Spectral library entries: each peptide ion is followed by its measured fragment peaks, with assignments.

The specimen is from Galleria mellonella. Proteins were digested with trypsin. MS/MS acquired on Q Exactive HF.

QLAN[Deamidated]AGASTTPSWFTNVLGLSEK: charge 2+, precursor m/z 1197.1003
204.087 ... 0.053
211.144 ... 0.053
214.155 ... 0.143 "a2"
216.097 ... 0.043 "TN internal"
217.134 ... 0.046
225.123 ... 0.090 "b2-NH3"
233.129 ... 0.044
242.151 ... 0.144 "b2"
244.092 ... 0.086 "N[Deamidated]AG internal"
258.109 ... 0.041 "AN[Deamidated]A internal"
258.145 ... 0.069 "y2-H2O"
261.125 ... 0.080
276.156 ... 0.078 "y2"
284.174 ... 0.071
296.161 ... 0.078 "b3-NH3"
297.121 ... 0.053
313.187 ... 0.150 "b3"
315.130 ... 0.125 "AN[Deamidated]AG internal"
315.166 ... 0.054 "TNV internal"
363.188 ... 0.256 "y3"
365.184 ... 0.063
386.168 ... 0.099
390.169 ... 0.251
397.256 ... 0.073
410.204 ... 0.203 "b4-H2O"
411.187 ... 0.261 "b4-NH3"
414.275 ... 0.065
422.195 ... 0.058
428.213 ... 0.090 "b4"
436.222 ... 0.047
454.229 ... 0.065
476.272 ... 0.069 "y4"
481.240 ... 0.149 "b5-H2O"
482.228 ... 0.213 "b5-NH3"
499.251 ... 0.123 "b5"
503.249 ... 0.186
514.231 ... 0.064
521.238 ... 0.056
530.259 ... 0.061
533.294 ... 0.510 "y5"
538.263 ... 0.085 "b6-H2O"
539.247 ... 0.421 "b6-NH3"
556.271 ... 0.083 "b6"
558.254 ... 0.072
600.314 ... 0.062
609.299 ... 0.079 "b7-H2O"
610.289 ... 0.291 "b7-NH3"
619.284 ... 0.057 "PSWFT internal"
627.305 ... 0.104 "b7"
638.318 ... 0.057
646.378 ... 0.439 "y6"
666.311 ... 0.068
671.340 ... 0.131
679.312 ... 0.069
711.411 ... 0.137
714.351 ... 0.072 "b8"
733.323 ... 0.086
734.344 ... 0.061
745.443 ... 0.144 "y7"
751.376 ... 0.059
784.420 ... 0.062
797.378 ... 0.063 "b9-H2O"
814.402 ... 0.067
815.386 ... 0.091 "b9"
826.445 ... 0.155
832.409 ... 0.145
859.488 ... 0.154 "y8"
880.418 ... 0.065
881.395 ... 0.103
882.414 ... 0.065
888.460 ... 0.077
898.422 ... 0.182 "b10-H2O"
917.441 ... 0.064
945.469 ... 0.071
960.547 ... 0.259 "y9"
985.488 ... 0.059
1074.550 ... 0.059
1107.612 ... 0.278 "y10"
1108.598 ... 0.174
1185.680 ... 0.066
1188.090 ... 0.102 "precursor-H2O²⁺"
1293.688 ... 0.109 "y11"
1294.671 ... 0.067
1295.639 ... 0.064
1411.744 ... 0.092
1427.699 ... 0.074
1429.685 ... 0.069
1445.776 ... 0.266
1446.792 ... 0.304
1461.766 ... 0.066
1477.772 ... 0.941 "y13"
1478.778 ... 1.000 "y13+i"
1480.754 ... 0.066
1578.829 ... 0.199 "y14"
1608.855 ... 0.085
1609.859 ... 0.172
1679.859 ... 0.137 "y15"
1766.896 ... 0.275 "y16"
1894.973 ... 0.187 "y18"
1896.940 ... 0.103
Certainty: 99%

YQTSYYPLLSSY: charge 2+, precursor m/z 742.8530
201.123 ... 0.103 "LS internal"
211.145 ... 0.745 "PL internal"
212.104 ... 0.075 "QT-H2O internal"
213.088 ... 0.064
223.108 ... 0.284
230.114 ... 0.101 "QT internal"
233.129 ... 0.042 "YP-CO internal"
251.103 ... 0.326 "y2-H2O"
254.117 ... 0.052
261.124 ... 0.102 "YP internal"
269.113 ... 1.000 "y2"
270.145 ... 0.118
275.103 ... 0.162 "b2-NH3"
279.098 ... 0.036
281.125 ... 0.039
292.130 ... 0.570 "b2"
298.177 ... 0.049
299.139 ... 0.261 "YY-CO internal"
314.207 ... 0.038 "LLS internal"
316.131 ... 0.049
320.124 ... 0.120
324.229 ... 0.491 "PLL internal"
327.135 ... 0.158 "YY internal"
330.145 ... 0.037
334.140 ... 0.257 "TSY-H2O internal"
338.136 ... 0.144 "y3-H2O"
352.151 ... 0.156 "TSY internal"
356.146 ... 0.189 "y3"
358.140 ... 0.046
367.199 ... 0.053
374.209 ... 0.175 "YPL internal"
375.166 ... 0.092 "b3-H2O"
376.153 ... 0.047 "b3-NH3"
379.129 ... 0.040
393.178 ... 0.161 "b3"
393.250 ... 0.194
396.156 ... 0.075 "SYY-H2O internal"
410.172 ... 0.116
411.260 ... 0.206 "PLLS internal"
414.167 ... 0.112 "SYY internal"
417.175 ... 0.066
433.207 ... 0.045
435.187 ... 0.080
443.231 ... 0.089
444.185 ... 0.108
445.175 ... 0.147
451.217 ... 0.052 "y4-H2O"
452.199 ... 0.099
455.191 ... 0.095
459.299 ... 0.101
462.200 ... 0.178 "b4-H2O"
463.187 ... 0.129 "b4-NH3"
469.230 ... 0.086 "y4"
479.193 ... 0.036
480.209 ... 0.079 "b4"
480.283 ... 0.075
487.220 ... 0.082
487.293 ... 0.113 "YPLL internal"
490.194 ... 0.035
497.204 ... 0.082
498.293 ... 0.056 "PLLSS internal"
502.266 ... 0.055
511.219 ... 0.062 "SYYP internal"
515.216 ... 0.118 "TSYY internal"
556.317 ... 0.084
574.323 ... 0.044
577.233 ... 0.037
580.240 ... 0.071
597.269 ... 0.060
598.252 ... 0.084
607.248 ... 0.101
608.242 ... 0.093
615.268 ... 0.079
624.305 ... 0.039
625.259 ... 0.209 "b5-H2O"
642.262 ... 0.035
643.263 ... 0.172
661.360 ... 0.083 "y6-H2O"
678.281 ... 0.039
679.368 ... 0.437 "y6"
693.327 ... 0.048
719.378 ... 0.037
760.332 ... 0.035
761.307 ... 0.062
770.307 ... 0.080
772.302 ... 0.038
778.344 ... 0.060 "a6"
788.325 ... 0.355 "b6-H2O"
790.335 ... 0.048
806.333 ... 0.356 "b6"
835.403 ... 0.058
836.393 ... 0.041
842.432 ... 0.114 "y7"
853.414 ... 0.051
875.397 ... 0.041 "a7"
886.381 ... 0.045
903.395 ... 0.063 "b7"
988.478 ... 0.043 "a8"
998.461 ... 0.102 "b8-H2O"
1016.475 ... 0.160 "b8"
Certainty: 99%